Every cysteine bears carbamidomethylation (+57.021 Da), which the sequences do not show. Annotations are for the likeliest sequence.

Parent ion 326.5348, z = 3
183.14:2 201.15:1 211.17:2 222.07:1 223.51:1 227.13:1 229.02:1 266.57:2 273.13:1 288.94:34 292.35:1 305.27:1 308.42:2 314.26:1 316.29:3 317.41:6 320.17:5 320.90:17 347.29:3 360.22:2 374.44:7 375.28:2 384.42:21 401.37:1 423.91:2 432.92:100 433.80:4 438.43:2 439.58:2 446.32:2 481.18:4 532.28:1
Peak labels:
m/z 347.29: y3 +TAR
m/z 384.42: y7^2
m/z 432.92: y8^2 +P
m/z 288.94: y8^3
m/z 211.17: b2 +LP
m/z 316.29: b6^2
m/z 183.14: a2
m/z 320.90: p-H2O^3
Proposed sequence: LPALHVTAR
Estimated probability: 0.99
Formula: C44H76N14O11 | Theoretical neutral mass: 976.5818 Da | Mass error: +0.8 ppm | Explained intensity: 77% | Bond coverage: 3 of 8 | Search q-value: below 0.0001 | Protein: Ankyrin-2 (CGI_10019530, K1Q086) | Taxon: Magallana gigas | Observed mass: 976.583 Da

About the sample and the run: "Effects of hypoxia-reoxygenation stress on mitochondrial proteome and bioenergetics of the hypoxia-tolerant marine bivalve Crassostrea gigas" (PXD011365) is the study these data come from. The specimen is from Magallana gigas. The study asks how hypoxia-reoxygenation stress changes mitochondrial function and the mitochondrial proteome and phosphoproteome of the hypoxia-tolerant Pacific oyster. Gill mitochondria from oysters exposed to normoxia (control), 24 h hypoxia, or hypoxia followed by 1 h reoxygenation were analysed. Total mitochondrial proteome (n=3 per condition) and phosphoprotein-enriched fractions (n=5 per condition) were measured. Sample details: material: gill mitochondria; extract: phosphoprotein-enriched mitochondrial proteins. Enzyme used for proteolysis: trypsin. The fragment scans are low resolution (about ±0.5 m/z).